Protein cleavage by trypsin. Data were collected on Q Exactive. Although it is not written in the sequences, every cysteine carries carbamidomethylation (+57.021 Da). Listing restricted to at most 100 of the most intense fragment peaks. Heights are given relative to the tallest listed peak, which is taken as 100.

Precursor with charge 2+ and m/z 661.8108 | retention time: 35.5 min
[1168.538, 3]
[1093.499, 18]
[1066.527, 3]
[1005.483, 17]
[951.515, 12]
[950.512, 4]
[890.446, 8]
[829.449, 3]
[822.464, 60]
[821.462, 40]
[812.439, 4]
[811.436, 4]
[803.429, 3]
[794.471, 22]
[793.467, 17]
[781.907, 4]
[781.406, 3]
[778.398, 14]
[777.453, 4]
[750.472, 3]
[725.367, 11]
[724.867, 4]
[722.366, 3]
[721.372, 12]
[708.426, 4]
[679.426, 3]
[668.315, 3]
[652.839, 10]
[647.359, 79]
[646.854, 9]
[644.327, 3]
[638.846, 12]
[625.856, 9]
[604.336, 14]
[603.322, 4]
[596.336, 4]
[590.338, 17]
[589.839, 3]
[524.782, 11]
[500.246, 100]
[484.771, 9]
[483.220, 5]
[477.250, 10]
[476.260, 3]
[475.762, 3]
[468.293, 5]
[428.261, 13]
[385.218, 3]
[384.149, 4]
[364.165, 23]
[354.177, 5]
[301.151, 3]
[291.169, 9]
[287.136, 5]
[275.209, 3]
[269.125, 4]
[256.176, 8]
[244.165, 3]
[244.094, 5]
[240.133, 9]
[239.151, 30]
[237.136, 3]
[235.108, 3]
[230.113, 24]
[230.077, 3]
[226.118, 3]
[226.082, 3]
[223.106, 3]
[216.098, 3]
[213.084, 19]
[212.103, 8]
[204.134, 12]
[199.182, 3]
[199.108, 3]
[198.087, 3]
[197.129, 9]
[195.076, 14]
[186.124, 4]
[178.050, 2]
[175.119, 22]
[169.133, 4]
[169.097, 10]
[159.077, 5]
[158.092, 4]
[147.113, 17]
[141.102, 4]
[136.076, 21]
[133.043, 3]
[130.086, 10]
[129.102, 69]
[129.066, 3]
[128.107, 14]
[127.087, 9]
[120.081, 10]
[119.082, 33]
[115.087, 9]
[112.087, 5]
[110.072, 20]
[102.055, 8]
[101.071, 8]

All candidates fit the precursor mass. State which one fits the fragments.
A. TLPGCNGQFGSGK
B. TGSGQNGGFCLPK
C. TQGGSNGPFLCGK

Choice C (TQGGSNGPFLCGK). Matching the b and y ions to the spectrum gives 3 for A, 5 for B and 8 for C.

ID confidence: 0.99
What each peak is:
* 101.071 = imm(Q)
* 120.081 = imm(F)
* 129.102 = y1-H2O
* 130.086 = y1-NH3
* 133.043 = imm(C(cam))
* 147.113 = y1
* 186.124 = y2-H2O
* 204.134 = y2
* 212.103 = b2-H2O
* 213.084 = b2-NH3
* 230.113 = b2
* 269.125 = b3-H2O
* 287.136 = b3
* 364.165 = y3
* 477.250 = y4
* 721.372 = y6
* 778.398 = y7